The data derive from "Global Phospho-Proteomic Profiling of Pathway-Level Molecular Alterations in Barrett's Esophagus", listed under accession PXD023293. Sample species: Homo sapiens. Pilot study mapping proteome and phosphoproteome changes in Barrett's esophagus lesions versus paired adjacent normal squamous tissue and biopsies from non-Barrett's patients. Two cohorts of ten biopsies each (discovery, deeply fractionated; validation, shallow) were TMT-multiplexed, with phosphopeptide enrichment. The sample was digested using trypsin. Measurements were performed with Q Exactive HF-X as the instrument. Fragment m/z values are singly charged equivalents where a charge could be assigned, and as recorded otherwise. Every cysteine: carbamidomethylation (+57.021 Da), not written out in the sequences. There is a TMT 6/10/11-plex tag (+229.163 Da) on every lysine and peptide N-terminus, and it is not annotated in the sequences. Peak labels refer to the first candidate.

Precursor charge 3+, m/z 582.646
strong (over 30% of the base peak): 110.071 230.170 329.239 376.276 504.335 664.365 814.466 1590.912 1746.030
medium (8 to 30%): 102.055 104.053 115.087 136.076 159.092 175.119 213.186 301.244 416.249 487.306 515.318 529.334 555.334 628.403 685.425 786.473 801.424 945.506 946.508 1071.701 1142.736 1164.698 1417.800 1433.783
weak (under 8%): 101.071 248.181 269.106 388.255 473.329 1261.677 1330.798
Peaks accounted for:
y1 376.276
y2 504.335
y3 664.365
y4 801.424
b1 416.249
b2 529.334
b3 628.403
b4 685.425
b5 814.466
b6 945.506
y2-NH3 487.306
a1 388.255
a5 786.473
int(MH) 269.106
Q immonium 101.071
E immonium 102.055
M immonium 104.053
H immonium 110.071
W immonium 159.092
tag ion 230.170
Interpretation: WLVGEMHCQK
Posterior probability: 0.99
Modified residues: only the fixed ones | Elemental formula: C72[13C]8H126N18[15N]2O19S2 | Calculated monoisotopic mass: 1744.9159 Da | Share of listed intensity explained: 62% | From protein: Complement component C7 (C7, P10643) | Position in protein: 619-628 | Organism: Homo sapiens